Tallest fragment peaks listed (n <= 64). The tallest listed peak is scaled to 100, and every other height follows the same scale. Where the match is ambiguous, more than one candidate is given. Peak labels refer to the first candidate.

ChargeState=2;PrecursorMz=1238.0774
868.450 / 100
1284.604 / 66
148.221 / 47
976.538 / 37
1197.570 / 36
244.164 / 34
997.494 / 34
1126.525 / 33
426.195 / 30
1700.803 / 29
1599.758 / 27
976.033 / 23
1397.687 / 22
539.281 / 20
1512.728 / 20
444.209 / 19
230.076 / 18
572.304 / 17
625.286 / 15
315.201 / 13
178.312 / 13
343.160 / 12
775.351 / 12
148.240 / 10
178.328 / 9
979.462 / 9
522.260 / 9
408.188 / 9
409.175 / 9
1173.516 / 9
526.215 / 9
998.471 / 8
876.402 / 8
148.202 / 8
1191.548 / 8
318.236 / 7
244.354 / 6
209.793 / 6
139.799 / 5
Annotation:
244.164,y2
315.201,y3
572.304,y5
868.450,y8
997.494,y9
1126.525,y10
1197.570,y11
1284.604,y12
1397.687,y13
1512.728,y14
1599.758,y15
1700.803,y16
230.076,b2
343.160,b3
444.209,b4
775.351,b6
876.402,b7
1191.548,b10
426.195,b4-H2O
539.281,b5-H2O
Top hit: DNLTLW[Dioxidation]TSDLSAEEPAQQEAPK 0.90
Modifications: dioxidation on W6
Theoretical neutral mass: 2474.1449 Da
Precursor mass error: -1.9 ppm
Matched intensity: 69%
Bonds covered: 15 of 21
Order taken from the database: D1-N2, L5-W6, P15-Q17, Q18-E19, P21-K22

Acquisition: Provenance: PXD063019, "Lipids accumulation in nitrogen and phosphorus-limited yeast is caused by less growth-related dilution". Species in the dataset: Yarrowia lipolytica and Rhodotorula toruloides. Recorded for this sample: strain: IFO0880; material: cells; method: label-free data-dependent acquisition, Orbitrap Fusion Lumos. The peptides come from proteins digested with trypsin. Fragmentation technique: HCD.